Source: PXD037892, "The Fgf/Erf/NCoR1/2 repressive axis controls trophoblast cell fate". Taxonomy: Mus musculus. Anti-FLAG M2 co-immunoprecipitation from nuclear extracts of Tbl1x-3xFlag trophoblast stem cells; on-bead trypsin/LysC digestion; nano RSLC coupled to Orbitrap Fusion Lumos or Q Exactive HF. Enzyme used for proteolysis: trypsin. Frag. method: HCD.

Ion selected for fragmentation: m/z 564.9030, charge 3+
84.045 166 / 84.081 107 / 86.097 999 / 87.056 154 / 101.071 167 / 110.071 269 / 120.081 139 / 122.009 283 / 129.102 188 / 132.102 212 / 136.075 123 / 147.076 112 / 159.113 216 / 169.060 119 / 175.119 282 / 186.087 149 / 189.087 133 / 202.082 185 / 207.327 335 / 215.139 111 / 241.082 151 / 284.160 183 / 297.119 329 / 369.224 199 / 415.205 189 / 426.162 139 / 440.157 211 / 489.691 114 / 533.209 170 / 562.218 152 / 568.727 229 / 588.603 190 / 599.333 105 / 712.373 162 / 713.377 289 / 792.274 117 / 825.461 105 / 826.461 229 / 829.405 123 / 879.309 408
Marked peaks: y1 +R (175.119), y4 +HTC[+45.9877] (562.218), y6 +DD (792.274), y7 +S (879.309), y7^2 (440.157), y8^2 +V (489.691), y9^2 +S (533.209), y10^2 +A (568.727), b2-18 (169.060), b3-18 (297.119), b4-18 (426.162), int(GQ) (186.087), imm. E-18 (84.045), imm. L/I (86.097), imm. Q (101.071), imm. H (110.071)
Peptide call: EGQELASVSDDHTC[+45.9877]R (confidence 0.99)
Modified residues: methylthio (MMTS) blocking on C14 | Monoisotopic mass: 1691.6879 Da | Mass error: -0.5 ppm | Explained intensity: 49% | Bonds covered: 7 of 14 | Measured neutral mass: 1691.687 Da